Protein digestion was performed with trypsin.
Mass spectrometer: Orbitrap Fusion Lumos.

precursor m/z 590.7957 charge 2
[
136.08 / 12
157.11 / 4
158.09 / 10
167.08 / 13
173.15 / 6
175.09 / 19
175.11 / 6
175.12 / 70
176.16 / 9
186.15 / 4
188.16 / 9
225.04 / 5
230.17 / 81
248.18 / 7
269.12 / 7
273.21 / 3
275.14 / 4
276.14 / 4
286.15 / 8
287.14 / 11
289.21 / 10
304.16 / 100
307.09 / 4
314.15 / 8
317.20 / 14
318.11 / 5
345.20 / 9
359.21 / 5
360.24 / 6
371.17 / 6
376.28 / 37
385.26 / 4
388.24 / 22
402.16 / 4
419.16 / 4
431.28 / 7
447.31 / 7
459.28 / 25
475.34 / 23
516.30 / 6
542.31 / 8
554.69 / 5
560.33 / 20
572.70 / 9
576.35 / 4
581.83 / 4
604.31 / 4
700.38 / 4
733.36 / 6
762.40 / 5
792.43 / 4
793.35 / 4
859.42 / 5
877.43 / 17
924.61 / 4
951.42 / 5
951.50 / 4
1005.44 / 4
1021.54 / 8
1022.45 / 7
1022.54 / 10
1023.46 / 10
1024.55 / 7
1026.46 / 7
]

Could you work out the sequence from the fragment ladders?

The precursor, m/z 590.7957 with charge state 2+, has neutral mass 1179.577 Da.

The y ladder begins at 19.018 (water plus a proton) and is read from the C-terminus:
y1 175.12: +156.10 = R
y2 304.16: +129.04 = E
y 793.35: +489.19 = a gap (residues unknown)
Subtracting the last y ion from MH+: 387.23 = possibly A + S, or G + T, after taking off the terminal +229.16 (order not shown)

The b ladder begins at 1.007 (a proton) and is read from the N-terminus:
b1 317.20: +316.19 = S with the terminal +229.16
b2 388.24: +71.04 = A
b3 459.28: +71.04 = A
b4 560.33: +101.05 = T
b 762.40: +202.07 = possibly A + M, or D + S (order not shown)
b 877.43: +115.03 = D
End of the b ladder to MH+ - H2O: 285.14 = possibly E + R, or V + W (order not shown)

That gives [+229.1629]-SAAT[202.07 Da]DER; these steps do not settle the rest.

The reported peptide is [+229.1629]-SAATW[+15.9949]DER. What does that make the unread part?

- W[+15.9949]: calculated 202.074, observed 202.07
The whole peptide comes to 1179.572 Da, against 1179.577 measured.

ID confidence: 90%
Interpreted peaks: 304.16 y2 | 230.17 intact tag | 175.12 y1 | 459.28 b3 | 388.24 b2 | 560.33 b4 | 877.43 b6 | 317.20 b1 | 287.14 y2-NH3 | 289.21 a1 | 158.09 y1-NH3 | 286.15 y2-H2O | 542.31 b4-H2O | 431.28 a3 | 360.24 a2 | 318.11 int W[+15.9949]D | 762.40 b5 | 859.42 b6-H2O | 419.16 int TW[+15.9949]D | 402.16 y3-NH3 | 157.11 y1-H2O | 793.35 y6